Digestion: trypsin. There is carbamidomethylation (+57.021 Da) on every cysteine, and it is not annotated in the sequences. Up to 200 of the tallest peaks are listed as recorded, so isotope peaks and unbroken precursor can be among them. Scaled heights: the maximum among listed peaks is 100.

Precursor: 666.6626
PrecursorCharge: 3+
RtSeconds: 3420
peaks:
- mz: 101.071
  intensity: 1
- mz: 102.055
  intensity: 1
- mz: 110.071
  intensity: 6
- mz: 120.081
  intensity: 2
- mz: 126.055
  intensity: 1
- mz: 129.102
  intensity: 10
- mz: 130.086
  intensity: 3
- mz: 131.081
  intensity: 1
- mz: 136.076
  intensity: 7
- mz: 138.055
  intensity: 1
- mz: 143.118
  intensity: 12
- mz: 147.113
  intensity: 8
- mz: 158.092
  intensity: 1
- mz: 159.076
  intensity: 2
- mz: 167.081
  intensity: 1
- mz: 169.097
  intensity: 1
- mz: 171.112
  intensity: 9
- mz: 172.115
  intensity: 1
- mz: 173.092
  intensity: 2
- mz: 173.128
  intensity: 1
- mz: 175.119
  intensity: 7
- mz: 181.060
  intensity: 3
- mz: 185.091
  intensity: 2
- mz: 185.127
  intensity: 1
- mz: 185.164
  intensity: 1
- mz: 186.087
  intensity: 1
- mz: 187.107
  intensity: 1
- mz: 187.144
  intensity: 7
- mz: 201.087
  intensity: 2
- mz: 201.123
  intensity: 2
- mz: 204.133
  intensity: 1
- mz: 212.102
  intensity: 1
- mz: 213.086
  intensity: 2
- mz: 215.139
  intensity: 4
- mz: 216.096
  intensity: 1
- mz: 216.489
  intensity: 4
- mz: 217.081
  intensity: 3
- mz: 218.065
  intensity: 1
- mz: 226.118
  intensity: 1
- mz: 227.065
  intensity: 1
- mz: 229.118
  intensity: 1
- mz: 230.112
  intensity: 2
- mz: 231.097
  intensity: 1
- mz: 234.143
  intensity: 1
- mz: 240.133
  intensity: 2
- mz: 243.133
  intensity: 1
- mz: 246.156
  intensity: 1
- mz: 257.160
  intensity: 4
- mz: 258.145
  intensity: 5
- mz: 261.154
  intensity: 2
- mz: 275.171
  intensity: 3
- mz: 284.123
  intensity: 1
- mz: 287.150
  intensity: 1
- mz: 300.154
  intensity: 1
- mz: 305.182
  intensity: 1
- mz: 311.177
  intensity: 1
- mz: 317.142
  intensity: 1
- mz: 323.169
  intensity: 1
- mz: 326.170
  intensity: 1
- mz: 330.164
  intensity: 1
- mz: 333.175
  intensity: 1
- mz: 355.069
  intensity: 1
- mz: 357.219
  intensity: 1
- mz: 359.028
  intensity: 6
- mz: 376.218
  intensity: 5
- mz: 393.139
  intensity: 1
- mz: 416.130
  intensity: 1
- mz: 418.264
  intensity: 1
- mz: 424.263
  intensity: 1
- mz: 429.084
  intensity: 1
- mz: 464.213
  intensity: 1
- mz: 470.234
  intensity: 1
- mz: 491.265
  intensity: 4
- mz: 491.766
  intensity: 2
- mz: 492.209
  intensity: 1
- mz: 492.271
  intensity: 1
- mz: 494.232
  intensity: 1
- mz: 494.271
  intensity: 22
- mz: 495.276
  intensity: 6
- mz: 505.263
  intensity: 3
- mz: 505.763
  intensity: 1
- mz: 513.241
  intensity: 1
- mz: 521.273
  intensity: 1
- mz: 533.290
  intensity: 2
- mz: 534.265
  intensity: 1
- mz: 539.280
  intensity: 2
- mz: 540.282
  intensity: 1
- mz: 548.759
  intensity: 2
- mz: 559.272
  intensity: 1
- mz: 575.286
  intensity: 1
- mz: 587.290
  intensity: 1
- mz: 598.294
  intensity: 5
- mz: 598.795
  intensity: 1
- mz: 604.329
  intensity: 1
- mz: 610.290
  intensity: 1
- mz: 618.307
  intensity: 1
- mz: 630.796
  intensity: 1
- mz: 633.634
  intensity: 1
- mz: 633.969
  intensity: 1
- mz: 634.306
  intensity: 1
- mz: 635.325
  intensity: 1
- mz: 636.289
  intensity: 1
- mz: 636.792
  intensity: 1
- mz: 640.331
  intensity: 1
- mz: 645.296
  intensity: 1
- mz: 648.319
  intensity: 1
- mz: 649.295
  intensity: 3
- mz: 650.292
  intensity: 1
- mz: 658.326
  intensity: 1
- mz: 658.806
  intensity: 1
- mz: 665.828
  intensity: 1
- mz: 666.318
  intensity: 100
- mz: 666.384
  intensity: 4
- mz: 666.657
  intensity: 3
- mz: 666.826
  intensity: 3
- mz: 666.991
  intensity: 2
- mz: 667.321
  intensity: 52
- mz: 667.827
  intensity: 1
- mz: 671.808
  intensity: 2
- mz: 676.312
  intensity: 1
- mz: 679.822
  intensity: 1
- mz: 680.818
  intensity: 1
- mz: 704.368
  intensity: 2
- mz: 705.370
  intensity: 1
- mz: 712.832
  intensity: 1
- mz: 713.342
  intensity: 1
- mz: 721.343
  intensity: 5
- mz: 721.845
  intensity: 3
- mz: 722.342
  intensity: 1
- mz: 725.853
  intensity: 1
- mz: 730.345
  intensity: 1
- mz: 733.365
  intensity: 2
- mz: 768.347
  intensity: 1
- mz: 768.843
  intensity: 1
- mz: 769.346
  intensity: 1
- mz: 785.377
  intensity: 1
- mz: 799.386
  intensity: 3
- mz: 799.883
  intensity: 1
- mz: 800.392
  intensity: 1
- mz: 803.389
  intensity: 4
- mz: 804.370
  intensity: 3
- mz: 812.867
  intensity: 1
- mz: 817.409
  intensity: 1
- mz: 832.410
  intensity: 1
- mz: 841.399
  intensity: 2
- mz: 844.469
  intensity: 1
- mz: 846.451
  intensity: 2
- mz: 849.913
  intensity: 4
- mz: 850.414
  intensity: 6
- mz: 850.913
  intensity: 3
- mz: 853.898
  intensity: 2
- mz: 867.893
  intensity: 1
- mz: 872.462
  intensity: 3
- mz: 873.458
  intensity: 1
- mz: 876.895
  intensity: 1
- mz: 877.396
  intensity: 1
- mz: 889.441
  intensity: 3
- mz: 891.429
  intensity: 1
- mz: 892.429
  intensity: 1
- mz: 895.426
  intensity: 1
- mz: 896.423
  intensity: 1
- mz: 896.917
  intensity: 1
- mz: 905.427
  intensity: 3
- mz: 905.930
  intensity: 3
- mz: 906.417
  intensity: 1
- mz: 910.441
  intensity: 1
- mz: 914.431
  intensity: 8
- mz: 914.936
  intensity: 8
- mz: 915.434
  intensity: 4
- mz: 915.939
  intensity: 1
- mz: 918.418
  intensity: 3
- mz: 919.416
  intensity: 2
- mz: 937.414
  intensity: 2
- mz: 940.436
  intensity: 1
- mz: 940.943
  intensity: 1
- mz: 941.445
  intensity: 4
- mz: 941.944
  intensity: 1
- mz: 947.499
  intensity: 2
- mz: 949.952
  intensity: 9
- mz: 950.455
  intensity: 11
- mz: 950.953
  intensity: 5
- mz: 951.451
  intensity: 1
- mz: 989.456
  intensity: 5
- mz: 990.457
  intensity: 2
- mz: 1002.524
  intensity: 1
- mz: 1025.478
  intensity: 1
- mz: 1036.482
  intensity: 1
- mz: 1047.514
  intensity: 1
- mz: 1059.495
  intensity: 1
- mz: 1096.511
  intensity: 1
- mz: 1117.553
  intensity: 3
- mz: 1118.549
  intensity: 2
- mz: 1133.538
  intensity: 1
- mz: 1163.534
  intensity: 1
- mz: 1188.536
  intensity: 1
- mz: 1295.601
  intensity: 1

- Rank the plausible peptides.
  VAETFRPAHADYTYTQK, 99%

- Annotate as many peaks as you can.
  imm Q: 101.071
imm E: 102.055
imm H: 110.071
imm F: 120.081
y1-H2O: 129.102
y1-NH3: 130.086
imm Y: 136.076
a2: 143.118
y1: 147.113
PA internal: 169.097
b2: 171.112
b2 iso1: 172.115
AE-CO internal: 173.092
AE internal: 201.087
TQ-H2O internal: 212.102
ET-H2O internal: 213.086
TQ internal: 230.112
ET internal: 231.097
y2-H2O: 257.160
y2-NH3: 258.145
y2: 275.171
b3: 300.154
y3: 376.218
b9²⁺: 505.263
b9²⁺ iso1: 505.763
y4-H2O: 521.273
ETFR internal: 534.265
y4: 539.280
y4 iso1: 540.282
b11²⁺: 598.294
b11²⁺ iso1: 598.795
y16³⁺: 633.634
y16³⁺ iso1: 633.969
y16³⁺ iso2: 634.306
y5: 640.331
p³⁺: 666.657
p³⁺ iso1: 666.991
b12²⁺: 679.822
b6: 704.368
b6 iso1: 705.370
b13-H2O²⁺: 721.343
b13-H2O²⁺ iso1: 721.845
b13-H2O²⁺ iso2: 722.342
y12²⁺: 725.853
b13²⁺: 730.345
y6-H2O: 785.377
y13²⁺: 799.386
y13²⁺ iso1: 799.883
y13²⁺ iso2: 800.392
y6: 803.389
y14-NH3²⁺: 841.399
a8: 844.469
y14²⁺: 849.913
y14²⁺ iso1: 850.414
y14²⁺ iso2: 850.913
b15-NH3²⁺: 853.898
b8: 872.462
b8 iso1: 873.458
y15-H2O²⁺: 905.427
y15-NH3²⁺: 905.930
y15²⁺: 914.431
y15²⁺ iso1: 914.936
y15²⁺ iso2: 915.434
y15²⁺ iso3: 915.939
y7: 918.418
y7 iso1: 919.416
y16-H2O²⁺: 940.943
y16-NH3²⁺: 941.445
y16-NH3²⁺ iso1: 941.944
y16²⁺: 949.952
y16²⁺ iso1: 950.455
y16²⁺ iso2: 950.953
y16²⁺ iso3: 951.451
y8: 989.456
y8 iso1: 990.457